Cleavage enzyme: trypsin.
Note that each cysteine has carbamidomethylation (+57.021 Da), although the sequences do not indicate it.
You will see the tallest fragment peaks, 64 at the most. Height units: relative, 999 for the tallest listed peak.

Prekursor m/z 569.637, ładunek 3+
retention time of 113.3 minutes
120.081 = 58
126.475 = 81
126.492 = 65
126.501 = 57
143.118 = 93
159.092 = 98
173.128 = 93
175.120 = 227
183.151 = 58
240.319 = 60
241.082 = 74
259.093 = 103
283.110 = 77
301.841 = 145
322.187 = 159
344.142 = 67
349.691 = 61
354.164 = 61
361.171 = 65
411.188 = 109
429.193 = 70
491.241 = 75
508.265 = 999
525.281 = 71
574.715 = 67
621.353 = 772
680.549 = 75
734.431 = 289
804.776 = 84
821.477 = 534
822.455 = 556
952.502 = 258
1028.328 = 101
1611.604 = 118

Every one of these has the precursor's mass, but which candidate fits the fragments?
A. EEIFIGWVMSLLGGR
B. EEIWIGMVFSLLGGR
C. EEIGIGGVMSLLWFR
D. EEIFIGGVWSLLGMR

C (EEIGIGGVMSLLWFR).

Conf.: 0.99
Matched peaks:
m/z 120.081: imm F
m/z 159.092: imm W
m/z 175.120: y1+
m/z 241.082: b2-H2O+
m/z 259.093: b2+
m/z 322.187: y2+
m/z 354.164: b3-H2O+
m/z 411.188: b4-H2O+
m/z 429.193: b4+
m/z 491.241: y3-NH3+
m/z 508.265: y3+
m/z 621.353: y4+
m/z 734.431: y5+
m/z 821.477: y6+
m/z 952.502: y7+